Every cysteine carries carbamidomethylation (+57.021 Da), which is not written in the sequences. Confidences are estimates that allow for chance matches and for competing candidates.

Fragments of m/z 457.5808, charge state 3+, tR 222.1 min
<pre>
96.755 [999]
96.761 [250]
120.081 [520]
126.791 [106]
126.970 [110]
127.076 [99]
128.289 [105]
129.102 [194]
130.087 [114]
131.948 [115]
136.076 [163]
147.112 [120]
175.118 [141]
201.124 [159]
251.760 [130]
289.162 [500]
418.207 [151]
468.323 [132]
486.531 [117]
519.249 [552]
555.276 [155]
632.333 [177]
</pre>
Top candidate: APSLADALLTENR
P(correct): 0.99
Modified residues: none
Elemental formula: C58H99N17O21
Calculated mass: 1369.7201 Da
Matched intensity: 33%
Bonds covered: 6 of 12
Protein: 3-hydroxyisobutyryl-CoA hydrolase, mitochondrial (TRIADDRAFT_30551, B3S7F3)
Position in protein: 290-302
Observed mass: 1369.721 Da
Peak assignments: y1 (175.118), y2 (289.162), y3 (418.207), y4 (519.249), b6 (555.276), y5 (632.333)

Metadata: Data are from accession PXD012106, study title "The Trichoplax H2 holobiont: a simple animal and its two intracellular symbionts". The specimen is from Trichoplax sp. H2. The proteins had been digested by trypsin. Peptides were fragmented with HCD and the spectra were recorded on Q Exactive.